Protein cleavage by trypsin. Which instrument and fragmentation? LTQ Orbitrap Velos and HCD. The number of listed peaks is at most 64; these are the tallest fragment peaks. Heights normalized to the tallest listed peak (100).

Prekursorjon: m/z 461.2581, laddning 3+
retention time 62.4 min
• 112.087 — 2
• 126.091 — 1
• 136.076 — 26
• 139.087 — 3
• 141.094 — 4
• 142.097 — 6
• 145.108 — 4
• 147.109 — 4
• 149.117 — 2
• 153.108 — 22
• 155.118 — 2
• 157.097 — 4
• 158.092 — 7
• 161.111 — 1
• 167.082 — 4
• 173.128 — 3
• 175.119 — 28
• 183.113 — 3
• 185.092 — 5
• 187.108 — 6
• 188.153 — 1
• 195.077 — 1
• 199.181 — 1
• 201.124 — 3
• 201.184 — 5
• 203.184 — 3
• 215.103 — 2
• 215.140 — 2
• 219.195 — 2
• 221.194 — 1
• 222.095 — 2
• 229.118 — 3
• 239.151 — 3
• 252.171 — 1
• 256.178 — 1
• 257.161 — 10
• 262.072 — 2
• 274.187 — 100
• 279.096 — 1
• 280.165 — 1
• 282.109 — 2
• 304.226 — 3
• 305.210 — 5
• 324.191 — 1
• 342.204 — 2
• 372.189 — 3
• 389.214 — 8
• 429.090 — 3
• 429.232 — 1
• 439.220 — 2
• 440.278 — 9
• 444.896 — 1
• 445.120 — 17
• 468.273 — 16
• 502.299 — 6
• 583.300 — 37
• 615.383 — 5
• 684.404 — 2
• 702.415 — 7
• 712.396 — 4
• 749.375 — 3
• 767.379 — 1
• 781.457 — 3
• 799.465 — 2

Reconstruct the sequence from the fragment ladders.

The neutral mass is 1380.752 Da for the 3+ precursor at m/z 461.2581.

The y-ion series, read from the C-terminus, with a start of 19.018 (water plus a proton):
y1 175.119: +156.101 = R
y2 274.187: +99.068 = V
y3 389.214: +115.027 = D
y4 502.299: +113.085 = L/I
y5 615.383: +113.084 = L/I
y6 702.415: +87.032 = S
y7 799.465: +97.050 = P
From the last y ion up to MH+: 582.29 = a gap that fits D + Y, or F + M, or M + M(+15.99), after taking off the terminal +304.21 (order open)

Series: b; read from: N-terminus; start: a proton (1.007):
b1 468.273: +467.266 = Y with the terminal +304.21
b2 583.300: +115.027 = D

Sequence matched: (itraq8)-YDPSLLDVR (theoretical mass 1380.756 Da). The steps do not tell L from I, so the letters chosen there are not shown by the ladders.

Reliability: 99%
Peak assignments: 274.187 = y2, 583.300 = b2, 175.119 = y1, 136.076 = Y immonium, 468.273 = b1, 257.161 = y2-NH3, 440.278 = a1, 389.214 = y3, 158.092 = y1-NH3, 702.415 = y6, 502.299 = y4, 187.108 = int DV-CO, 305.210 = tag ion, 185.092 = int PS, 615.383 = y5, 167.082 = int PS-H2O, 157.097 = int PS-CO, 183.113 = int SL-H2O, 781.457 = y7-H2O, 173.128 = int SL-CO, 372.189 = y3-NH3, 201.124 = int SL, 229.118 = int LD, 749.375 = b4-H2O, 215.103 = int DV, 799.465 = y7, 342.204 = int LLD, 112.087 = R-NH3 immonium, 684.404 = y6-H2O, 256.178 = y2-H2O, 429.232 = int SLLD